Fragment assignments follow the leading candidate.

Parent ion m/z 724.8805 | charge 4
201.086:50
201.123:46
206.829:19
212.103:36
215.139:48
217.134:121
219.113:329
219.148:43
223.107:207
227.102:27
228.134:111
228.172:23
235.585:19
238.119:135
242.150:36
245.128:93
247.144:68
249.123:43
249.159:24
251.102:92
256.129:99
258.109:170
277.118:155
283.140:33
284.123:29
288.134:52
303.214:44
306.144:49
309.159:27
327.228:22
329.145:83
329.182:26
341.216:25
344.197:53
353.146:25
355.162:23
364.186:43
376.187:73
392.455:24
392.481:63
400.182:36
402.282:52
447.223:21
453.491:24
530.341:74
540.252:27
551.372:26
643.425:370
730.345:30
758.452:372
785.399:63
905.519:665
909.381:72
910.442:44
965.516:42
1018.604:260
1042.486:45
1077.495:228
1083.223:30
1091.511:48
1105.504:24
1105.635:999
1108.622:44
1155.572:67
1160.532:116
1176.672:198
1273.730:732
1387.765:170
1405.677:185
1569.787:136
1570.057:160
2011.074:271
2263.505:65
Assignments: 1105.635 y9 | 1273.730 y11 | 905.519 y7 | 758.452 y6 | 643.425 y5 | 219.113 b2 | 1018.604 y8 | 223.107 int(SY-CO) | 1176.672 y10 | 258.109 int(EQ) | 1387.765 y12 | 238.119 int(PAS-H2O) | 228.134 int(IN) | 256.129 int(PAS) | 251.102 int(SY) | 530.341 y4 | 376.187 int(LFD) | 288.134 b3-H2O | 402.282 y3 | 306.144 b3 | 215.139 int(TI) | 201.123 int(VT) | 303.214 y2 | 364.186 int(SYL) | 242.150 int(IQ) | 212.103 int(NP) | 283.140 int(NPA) | 329.182 int(TIN) | 341.216 int(IQV) | 228.172 int(VK)
ID: FASYLEQHYGVTINPASLFDIQVKR
Chance of being right: 0.99
Modifications: none
Formula: C134H202N34O38
Theoretical neutral mass: 2895.4919 Da
Intensity explained: 66%
Organism: Schistosoma mansoni

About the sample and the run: Sampled organism(s): Schistosoma mansoni. Sample conditions: material: esophageal fragment; time: adult, 45 days after mouse infection. The protease here was trypsin.